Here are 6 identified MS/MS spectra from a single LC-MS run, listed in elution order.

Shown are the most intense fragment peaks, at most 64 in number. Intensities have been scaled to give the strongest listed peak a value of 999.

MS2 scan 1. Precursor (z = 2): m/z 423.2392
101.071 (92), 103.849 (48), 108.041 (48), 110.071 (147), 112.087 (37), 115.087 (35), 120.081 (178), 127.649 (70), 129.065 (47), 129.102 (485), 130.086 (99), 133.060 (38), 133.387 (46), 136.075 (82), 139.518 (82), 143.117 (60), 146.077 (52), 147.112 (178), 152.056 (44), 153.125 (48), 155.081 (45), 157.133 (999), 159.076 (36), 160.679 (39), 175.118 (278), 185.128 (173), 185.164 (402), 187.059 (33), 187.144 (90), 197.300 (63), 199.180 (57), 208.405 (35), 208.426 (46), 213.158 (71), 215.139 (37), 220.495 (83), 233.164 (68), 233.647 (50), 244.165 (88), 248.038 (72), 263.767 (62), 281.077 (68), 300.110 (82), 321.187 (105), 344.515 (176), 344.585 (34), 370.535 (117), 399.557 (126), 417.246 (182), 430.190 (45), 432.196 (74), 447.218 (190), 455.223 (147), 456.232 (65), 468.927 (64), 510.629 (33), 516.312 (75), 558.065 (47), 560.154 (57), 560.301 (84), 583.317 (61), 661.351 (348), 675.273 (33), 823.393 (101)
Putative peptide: AITINGEK
Probability correct: 0.98
Other possibilities: n/a
PTMs: none | Molecular formula: C36H64N10O13 | Precursor mass error: -1.9 ppm | Matched intensity: 37% | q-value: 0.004 | Residues whose order the peaks leave open: A1-I2, N5-E7
Ion assignments:
101.071 (92) [?], 103.849 (48) [?], 108.041 (48) [?], 110.071 (147) [?], 112.087 (37) [?], 115.087 (35) [?], 120.081 (178) [?], 127.649 (70) [?], 129.065 (47) [?], 129.102 (485) [y1-H2O], 130.086 (99) [y1-NH3], 133.060 (38) [?], 133.387 (46) [?], 136.075 (82) [?], 139.518 (82) [?], 143.117 (60) [?], 146.077 (52) [?], 147.112 (178) [y1], 152.056 (44) [?], 153.125 (48) [?], 155.081 (45) [?], 157.133 (999) [a2], 159.076 (36) [?], 160.679 (39) [?], 175.118 (278) [?], 185.128 (173) [b2], 185.164 (402) [?], 187.059 (33) [?], 187.144 (90) [?], 197.300 (63) [?], 199.180 (57) [?], 208.405 (35) [?], 208.426 (46) [?], 213.158 (71) [?], 215.139 (37) [?], 220.495 (83) [?], 233.164 (68) [?], 233.647 (50) [?], 244.165 (88) [?], 248.038 (72) [?], 263.767 (62) [?], 281.077 (68) [?], 300.110 (82) [?], 321.187 (105) [?], 344.515 (176) [?], 344.585 (34) [?], 370.535 (117) [?], 399.557 (126) [?], 417.246 (182) [?], 430.190 (45) [y4-NH3], 432.196 (74) [?], 447.218 (190) [y4], 455.223 (147) [?], 456.232 (65) [?], 468.927 (64) [?], 510.629 (33) [?], 516.312 (75) [?], 558.065 (47) [?], 560.154 (57) [?], 560.301 (84) [y5], 583.317 (61) [?], 661.351 (348) [y6], 675.273 (33) [?], 823.393 (101) [?]

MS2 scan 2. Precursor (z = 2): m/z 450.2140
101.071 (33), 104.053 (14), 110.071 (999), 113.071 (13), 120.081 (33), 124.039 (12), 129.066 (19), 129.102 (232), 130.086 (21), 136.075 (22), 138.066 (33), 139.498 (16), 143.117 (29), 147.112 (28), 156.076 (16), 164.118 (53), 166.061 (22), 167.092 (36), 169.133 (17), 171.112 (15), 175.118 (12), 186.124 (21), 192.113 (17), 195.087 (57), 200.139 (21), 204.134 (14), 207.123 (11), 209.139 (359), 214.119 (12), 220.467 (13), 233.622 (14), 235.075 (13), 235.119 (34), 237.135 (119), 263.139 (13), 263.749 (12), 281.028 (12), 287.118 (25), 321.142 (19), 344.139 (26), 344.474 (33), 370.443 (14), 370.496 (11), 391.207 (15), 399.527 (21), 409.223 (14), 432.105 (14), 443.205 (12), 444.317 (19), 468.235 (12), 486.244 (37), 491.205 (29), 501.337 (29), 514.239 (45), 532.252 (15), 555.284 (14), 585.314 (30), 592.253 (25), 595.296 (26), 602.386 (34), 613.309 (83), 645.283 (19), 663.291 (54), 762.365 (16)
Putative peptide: HVATFGHM
Probability correct: 0.99
Other possibilities: n/a
PTMs: none | Molecular formula: C40H58N12O10S | Precursor mass error: +1.7 ppm | Matched intensity: 65% | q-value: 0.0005 | Residues whose order the peaks leave open: H7-M8
Ion assignments:
101.071 (33) [?], 104.053 (14) [imm M], 110.071 (999) [imm H], 113.071 (13) [?], 120.081 (33) [imm F], 124.039 (12) [?], 129.066 (19) [?], 129.102 (232) [?], 130.086 (21) [?], 136.075 (22) [?], 138.066 (33) [?], 139.498 (16) [?], 143.117 (29) [internal VA-CO], 147.112 (28) [?], 156.076 (16) [?], 164.118 (53) [?], 166.061 (22) [?], 167.092 (36) [internal GH-CO], 169.133 (17) [?], 171.112 (15) [internal VA], 175.118 (12) [?], 186.124 (21) [?], 192.113 (17) [?], 195.087 (57) [internal GH], 200.139 (21) [?], 204.134 (14) [?], 207.123 (11) [?], 209.139 (359) [a2], 214.119 (12) [?], 220.467 (13) [?], 233.622 (14) [?], 235.075 (13) [?], 235.119 (34) [?], 237.135 (119) [b2], 263.139 (13) [?], 263.749 (12) [?], 281.028 (12) [?], 287.118 (25) [y2], 321.142 (19) [?], 344.139 (26) [y3], 344.474 (33) [?], 370.443 (14) [?], 370.496 (11) [?], 391.207 (15) [b4-H2O], 399.527 (21) [?], 409.223 (14) [b4], 432.105 (14) [?], 443.205 (12) [internal TFGH], 444.317 (19) [?], 468.235 (12) [?], 486.244 (37) [?], 491.205 (29) [y4], 501.337 (29) [?], 514.239 (45) [?], 532.252 (15) [?], 555.284 (14) [?], 585.314 (30) [a6], 592.253 (25) [y5], 595.296 (26) [b6-H2O], 602.386 (34) [?], 613.309 (83) [b6], 645.283 (19) [y6-H2O], 663.291 (54) [y6], 762.365 (16) [y7]

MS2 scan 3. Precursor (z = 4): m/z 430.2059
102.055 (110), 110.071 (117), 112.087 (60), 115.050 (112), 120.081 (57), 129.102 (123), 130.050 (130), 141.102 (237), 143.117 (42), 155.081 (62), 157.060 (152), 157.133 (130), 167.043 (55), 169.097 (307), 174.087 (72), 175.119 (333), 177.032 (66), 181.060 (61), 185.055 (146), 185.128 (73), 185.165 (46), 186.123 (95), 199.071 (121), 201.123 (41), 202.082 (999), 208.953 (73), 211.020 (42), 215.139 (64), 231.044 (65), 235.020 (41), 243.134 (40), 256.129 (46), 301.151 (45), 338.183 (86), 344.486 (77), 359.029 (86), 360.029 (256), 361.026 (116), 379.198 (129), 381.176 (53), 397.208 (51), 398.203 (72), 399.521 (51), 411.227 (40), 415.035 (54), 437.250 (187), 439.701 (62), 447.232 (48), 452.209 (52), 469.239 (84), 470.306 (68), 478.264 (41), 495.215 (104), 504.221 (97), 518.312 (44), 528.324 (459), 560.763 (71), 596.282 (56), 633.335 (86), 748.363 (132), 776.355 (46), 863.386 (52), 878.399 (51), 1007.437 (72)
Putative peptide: SNVPALEAC(gsh)PQKR
Probability correct: 0.90
Other possibilities: n/a
PTMs: glutathionylation on C9 | Molecular formula: C69H116N22O25S2 | Precursor mass error: +1.3 ppm | Matched intensity: 38% | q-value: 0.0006 | Residues whose order the peaks leave open: S1-N2, L6-E7, A8-C9, P10-K12
Ion assignments:
102.055 (110) [imm E], 110.071 (117) [?], 112.087 (60) [imm R-NH3], 115.050 (112) [?], 120.081 (57) [?], 129.102 (123) [?], 130.050 (130) [?], 141.102 (237) [?], 143.117 (42) [?], 155.081 (62) [?], 157.060 (152) [?], 157.133 (130) [?], 167.043 (55) [?], 169.097 (307) [?], 174.087 (72) [a2], 175.119 (333) [y1], 177.032 (66) [?], 181.060 (61) [?], 185.055 (146) [b2-NH3], 185.128 (73) [?], 185.165 (46) [?], 186.123 (95) [?], 199.071 (121) [?], 201.123 (41) [?], 202.082 (999) [b2], 208.953 (73) [?], 211.020 (42) [?], 215.139 (64) [?], 231.044 (65) [?], 235.020 (41) [?], 243.134 (40) [?], 256.129 (46) [?], 301.151 (45) [b3], 338.183 (86) [?], 344.486 (77) [?], 359.029 (86) [?], 360.029 (256) [?], 361.026 (116) [?], 379.198 (129) [?], 381.176 (53) [b4-NH3], 397.208 (51) [?], 398.203 (72) [b4], 399.521 (51) [?], 411.227 (40) [?], 415.035 (54) [?], 437.250 (187) [?], 439.701 (62) [?], 447.232 (48) [?], 452.209 (52) [b5-NH3], 469.239 (84) [b5], 470.306 (68) [?], 478.264 (41) [?], 495.215 (104) [?], 504.221 (97) [y6²⁺], 518.312 (44) [?], 528.324 (459) [y4], 560.763 (71) [?], 596.282 (56) [?], 633.335 (86) [?], 748.363 (132) [?], 776.355 (46) [?], 863.386 (52) [?], 878.399 (51) [?], 1007.437 (72) [y6]

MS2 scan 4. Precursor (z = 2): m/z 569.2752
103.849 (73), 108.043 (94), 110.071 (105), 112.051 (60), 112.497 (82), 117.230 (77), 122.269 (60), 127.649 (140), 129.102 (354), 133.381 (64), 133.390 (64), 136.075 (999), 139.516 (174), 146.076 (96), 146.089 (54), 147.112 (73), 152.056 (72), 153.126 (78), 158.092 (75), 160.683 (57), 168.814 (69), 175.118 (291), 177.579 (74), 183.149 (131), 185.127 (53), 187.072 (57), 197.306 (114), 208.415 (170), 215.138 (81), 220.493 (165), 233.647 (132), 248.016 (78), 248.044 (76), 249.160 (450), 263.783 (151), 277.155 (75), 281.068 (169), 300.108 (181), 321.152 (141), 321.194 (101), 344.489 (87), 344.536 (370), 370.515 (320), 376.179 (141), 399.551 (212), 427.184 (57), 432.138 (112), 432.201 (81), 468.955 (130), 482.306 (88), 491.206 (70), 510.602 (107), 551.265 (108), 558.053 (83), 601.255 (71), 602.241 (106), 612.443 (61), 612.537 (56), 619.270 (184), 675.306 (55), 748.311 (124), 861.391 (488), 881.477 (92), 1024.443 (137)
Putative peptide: LYLEQDDGGK
Probability correct: 0.99
Other possibilities: n/a
PTMs: none | Molecular formula: C49H76N12O19 | Precursor mass error: +0.8 ppm | Matched intensity: 37% | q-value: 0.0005 | Residues whose order the peaks leave open: D7-G9
Ion assignments:
103.849 (73) [?], 108.043 (94) [?], 110.071 (105) [?], 112.051 (60) [?], 112.497 (82) [?], 117.230 (77) [?], 122.269 (60) [?], 127.649 (140) [?], 129.102 (354) [y1-H2O], 133.381 (64) [?], 133.390 (64) [?], 136.075 (999) [imm Y], 139.516 (174) [?], 146.076 (96) [?], 146.089 (54) [?], 147.112 (73) [y1], 152.056 (72) [?], 153.126 (78) [?], 158.092 (75) [?], 160.683 (57) [?], 168.814 (69) [?], 175.118 (291) [?], 177.579 (74) [?], 183.149 (131) [?], 185.127 (53) [?], 187.072 (57) [?], 197.306 (114) [?], 208.415 (170) [?], 215.138 (81) [?], 220.493 (165) [?], 233.647 (132) [?], 248.016 (78) [?], 248.044 (76) [?], 249.160 (450) [a2], 263.783 (151) [?], 277.155 (75) [b2], 281.068 (169) [?], 300.108 (181) [?], 321.152 (141) [?], 321.194 (101) [?], 344.489 (87) [?], 344.536 (370) [?], 370.515 (320) [?], 376.179 (141) [y4], 399.551 (212) [?], 427.184 (57) [?], 432.138 (112) [?], 432.201 (81) [?], 468.955 (130) [?], 482.306 (88) [?], 491.206 (70) [y5], 510.602 (107) [?], 551.265 (108) [?], 558.053 (83) [?], 601.255 (71) [y6-H2O], 602.241 (106) [y6-NH3], 612.443 (61) [?], 612.537 (56) [?], 619.270 (184) [y6], 675.306 (55) [?], 748.311 (124) [y7], 861.391 (488) [y8], 881.477 (92) [?], 1024.443 (137) [y9]

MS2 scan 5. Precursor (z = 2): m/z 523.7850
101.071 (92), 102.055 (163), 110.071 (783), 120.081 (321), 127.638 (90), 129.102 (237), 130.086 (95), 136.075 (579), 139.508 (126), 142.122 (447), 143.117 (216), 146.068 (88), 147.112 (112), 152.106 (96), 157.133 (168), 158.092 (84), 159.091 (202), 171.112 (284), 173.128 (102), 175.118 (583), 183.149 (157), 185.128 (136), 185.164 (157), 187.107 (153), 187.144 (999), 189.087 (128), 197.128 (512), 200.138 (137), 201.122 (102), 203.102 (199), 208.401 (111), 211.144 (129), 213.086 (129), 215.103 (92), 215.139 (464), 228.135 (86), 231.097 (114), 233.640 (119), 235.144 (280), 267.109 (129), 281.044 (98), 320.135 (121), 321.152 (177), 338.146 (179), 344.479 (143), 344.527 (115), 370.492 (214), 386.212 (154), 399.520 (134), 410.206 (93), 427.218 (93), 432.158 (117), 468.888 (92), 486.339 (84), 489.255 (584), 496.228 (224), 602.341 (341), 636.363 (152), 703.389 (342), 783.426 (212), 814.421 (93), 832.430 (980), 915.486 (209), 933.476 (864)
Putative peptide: ITETIWQR
Probability correct: 0.99
Other possibilities: n/a
PTMs: none | Molecular formula: C47H75N13O14 | Precursor mass error: -0.2 ppm | Matched intensity: 46% | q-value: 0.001 | Residues whose order the peaks leave open: W6-Q7
Ion assignments:
101.071 (92) [imm Q], 102.055 (163) [imm E], 110.071 (783) [?], 120.081 (321) [?], 127.638 (90) [?], 129.102 (237) [?], 130.086 (95) [?], 136.075 (579) [?], 139.508 (126) [?], 142.122 (447) [?], 143.117 (216) [?], 146.068 (88) [?], 147.112 (112) [?], 152.106 (96) [?], 157.133 (168) [?], 158.092 (84) [y1-NH3], 159.091 (202) [imm W], 171.112 (284) [?], 173.128 (102) [?], 175.118 (583) [y1], 183.149 (157) [?], 185.128 (136) [?], 185.164 (157) [?], 187.107 (153) [?], 187.144 (999) [a2], 189.087 (128) [?], 197.128 (512) [b2-H2O], 200.138 (137) [?], 201.122 (102) [?], 203.102 (199) [internal TE-CO], 208.401 (111) [?], 211.144 (129) [?], 213.086 (129) [internal TE-H2O], 215.103 (92) [?], 215.139 (464) [b2], 228.135 (86) [?], 231.097 (114) [internal TE], 233.640 (119) [?], 235.144 (280) [?], 267.109 (129) [?], 281.044 (98) [?], 320.135 (121) [?], 321.152 (177) [?], 338.146 (179) [?], 344.479 (143) [?], 344.527 (115) [?], 370.492 (214) [?], 386.212 (154) [?], 399.520 (134) [?], 410.206 (93) [?], 427.218 (93) [b4-H2O], 432.158 (117) [?], 468.888 (92) [?], 486.339 (84) [?], 489.255 (584) [y3], 496.228 (224) [?], 602.341 (341) [y4], 636.363 (152) [?], 703.389 (342) [y5], 783.426 (212) [?], 814.421 (93) [y6-H2O], 832.430 (980) [y6], 915.486 (209) [?], 933.476 (864) [y7]

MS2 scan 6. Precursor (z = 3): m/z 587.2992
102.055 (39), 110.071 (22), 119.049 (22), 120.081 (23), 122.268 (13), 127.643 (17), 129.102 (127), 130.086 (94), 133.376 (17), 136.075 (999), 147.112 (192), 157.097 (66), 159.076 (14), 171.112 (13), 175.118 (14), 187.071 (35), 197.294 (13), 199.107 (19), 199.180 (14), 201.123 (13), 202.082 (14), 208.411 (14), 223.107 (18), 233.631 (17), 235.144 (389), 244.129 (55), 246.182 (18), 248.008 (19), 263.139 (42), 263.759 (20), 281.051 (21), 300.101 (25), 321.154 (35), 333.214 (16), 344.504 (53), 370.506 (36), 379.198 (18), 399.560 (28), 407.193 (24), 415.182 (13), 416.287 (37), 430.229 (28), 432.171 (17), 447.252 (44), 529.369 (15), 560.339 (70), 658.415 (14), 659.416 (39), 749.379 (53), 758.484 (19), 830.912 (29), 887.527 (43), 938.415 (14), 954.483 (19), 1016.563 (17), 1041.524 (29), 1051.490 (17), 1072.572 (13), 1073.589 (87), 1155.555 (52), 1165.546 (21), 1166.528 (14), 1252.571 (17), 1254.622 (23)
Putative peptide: VYSGVVNSGDTVLNSVK + a sodium ion in place of a proton (+21.982 Da) (site open)
Probability correct: 0.90
Other possibilities: n/a
Ion assignments:
102.055 (39) [?], 110.071 (22) [?], 119.049 (22) [?], 120.081 (23) [?], 122.268 (13) [?], 127.643 (17) [?], 129.102 (127) [y1-H2O], 130.086 (94) [y1-NH3], 133.376 (17) [?], 136.075 (999) [imm Y], 147.112 (192) [y1], 157.097 (66) [internal GV], 159.076 (14) [?], 171.112 (13) [?], 175.118 (14) [?], 187.071 (35) [?], 197.294 (13) [?], 199.107 (19) [?], 199.180 (14) [?], 201.123 (13) [internal TV], 202.082 (14) [internal NS], 208.411 (14) [?], 223.107 (18) [?], 233.631 (17) [?], 235.144 (389) [a2], 244.129 (55) [internal SGV], 246.182 (18) [y2], 248.008 (19) [?], 263.139 (42) [b2], 263.759 (20) [?], 281.051 (21) [?], 300.101 (25) [?], 321.154 (35) [?], 333.214 (16) [y3], 344.504 (53) [?], 370.506 (36) [?], 379.198 (18) [a4], 399.560 (28) [?], 407.193 (24) [b4], 415.182 (13) [?], 416.287 (37) [?], 430.229 (28) [y4-NH3], 432.171 (17) [?], 447.252 (44) [y4], 529.369 (15) [?], 560.339 (70) [y5], 658.415 (14) [?], 659.416 (39) [y6], 749.379 (53) [y15²⁺], 758.484 (19) [?], 830.912 (29) [y16²⁺], 887.527 (43) [?], 938.415 (14) [?], 954.483 (19) [y9], 1016.563 (17) [?], 1041.524 (29) [y10], 1051.490 (17) [?], 1072.572 (13) [?], 1073.589 (87) [?], 1155.555 (52) [y11], 1165.546 (21) [?], 1166.528 (14) [?], 1252.571 (17) [?], 1254.622 (23) [y12]

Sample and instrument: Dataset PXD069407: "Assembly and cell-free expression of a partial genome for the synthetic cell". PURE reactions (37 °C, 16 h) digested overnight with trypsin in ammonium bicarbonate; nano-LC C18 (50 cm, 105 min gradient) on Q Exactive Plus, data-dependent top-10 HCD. The sample: material: cell-free expression reaction (PURE system); time: 16 h at 37 °C; extract: tryptic digest. Proteolytic enzyme: trypsin.